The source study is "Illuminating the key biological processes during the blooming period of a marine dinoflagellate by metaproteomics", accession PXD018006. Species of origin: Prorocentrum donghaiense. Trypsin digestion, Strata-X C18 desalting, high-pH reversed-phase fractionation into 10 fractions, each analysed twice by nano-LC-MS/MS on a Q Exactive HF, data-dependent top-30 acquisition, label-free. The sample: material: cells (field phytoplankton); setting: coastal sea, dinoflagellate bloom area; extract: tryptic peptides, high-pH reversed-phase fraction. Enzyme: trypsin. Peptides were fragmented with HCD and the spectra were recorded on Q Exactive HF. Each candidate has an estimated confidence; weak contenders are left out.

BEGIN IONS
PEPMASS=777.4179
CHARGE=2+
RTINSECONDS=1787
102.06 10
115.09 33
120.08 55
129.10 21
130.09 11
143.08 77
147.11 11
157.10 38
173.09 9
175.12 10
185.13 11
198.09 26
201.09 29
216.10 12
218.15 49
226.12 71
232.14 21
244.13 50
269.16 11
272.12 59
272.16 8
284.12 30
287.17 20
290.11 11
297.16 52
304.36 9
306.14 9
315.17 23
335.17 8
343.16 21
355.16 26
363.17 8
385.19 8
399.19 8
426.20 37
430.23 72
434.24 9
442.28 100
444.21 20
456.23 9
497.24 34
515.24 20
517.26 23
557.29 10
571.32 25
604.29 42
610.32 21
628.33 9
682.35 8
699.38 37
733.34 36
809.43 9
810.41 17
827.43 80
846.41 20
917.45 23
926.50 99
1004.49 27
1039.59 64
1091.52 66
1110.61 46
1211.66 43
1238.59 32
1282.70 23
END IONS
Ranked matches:
#1 AAEATALVQQEPLGR (prob. 0.99)
Modifications: none
Theoretical neutral mass: 1552.8209 Da
Precursor error: +0.2 ppm
Explained intensity: 56%
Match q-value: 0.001
Source protein: Uncharacterized protein (PCOR1329_LOCUS66653, A0ABN9WER0)
Residues: 1716-1730
Order taken from the database: P12-L13
Explained peaks:
m/z 102.06: immonium E
m/z 115.09: a2
m/z 143.08: b2
m/z 173.09: internal AT
m/z 175.12: y1
m/z 185.13: internal AL
m/z 201.09: internal AE
m/z 232.14: y2
m/z 244.13: a3
m/z 272.12: b3
m/z 315.17: a4
m/z 343.16: b4
m/z 355.16: internal QEP
m/z 426.20: b5-H2O
m/z 442.28: y4
m/z 444.21: b5
m/z 497.24: b6-H2O
m/z 515.24: b6
m/z 571.32: y5
m/z 610.32: b7-H2O
m/z 628.33: b7
m/z 682.35: y6-NH3
m/z 699.38: y6
m/z 809.43: y7-H2O
m/z 810.41: y7-NH3
m/z 827.43: y7
m/z 926.50: y8
m/z 1039.59: y9
m/z 1110.61: y10
m/z 1211.66: y11
m/z 1282.70: y12